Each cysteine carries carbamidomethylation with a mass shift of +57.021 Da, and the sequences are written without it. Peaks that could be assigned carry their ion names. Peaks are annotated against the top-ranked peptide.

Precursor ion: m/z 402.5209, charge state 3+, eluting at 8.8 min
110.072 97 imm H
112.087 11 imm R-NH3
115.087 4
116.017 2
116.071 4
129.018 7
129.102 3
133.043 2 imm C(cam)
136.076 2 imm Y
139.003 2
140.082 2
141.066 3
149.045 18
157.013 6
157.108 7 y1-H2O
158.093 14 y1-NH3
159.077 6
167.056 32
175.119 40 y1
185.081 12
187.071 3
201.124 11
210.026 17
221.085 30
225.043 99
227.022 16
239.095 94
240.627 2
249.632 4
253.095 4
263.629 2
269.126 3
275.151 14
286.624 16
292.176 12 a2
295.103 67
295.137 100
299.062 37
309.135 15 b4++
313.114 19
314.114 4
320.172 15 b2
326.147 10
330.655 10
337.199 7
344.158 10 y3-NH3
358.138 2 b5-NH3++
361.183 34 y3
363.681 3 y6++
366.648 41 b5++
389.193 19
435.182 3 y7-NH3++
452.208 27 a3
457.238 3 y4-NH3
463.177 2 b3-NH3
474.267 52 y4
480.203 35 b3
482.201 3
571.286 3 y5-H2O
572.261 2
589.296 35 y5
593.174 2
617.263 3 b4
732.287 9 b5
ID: RYCHDLGER
Estimated probability: 99%
Alternatives: none found
Elemental formula: C49H76N18O16S | Matched intensity: 41% | Backbone bonds with an ion: 6 of 8 | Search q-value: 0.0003 | Taxon: Homo sapiens | Observed mass: 1204.541 Da | Residues the ladder does not order: R1-Y2, G7-E8

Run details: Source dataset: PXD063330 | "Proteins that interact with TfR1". The sample material stems from Homo sapiens. The sample: material: cell lysate immunoprecipitate; genotype: stable Flag-TfR1 expression; treatment: anti-Flag pull-down (bait Flag-TfR1); extract: anti-Flag immunoprecipitation, gel-excised tryptic digest. Proteolysis was carried out with trypsin. Run on Q Exactive, fragmented with HCD.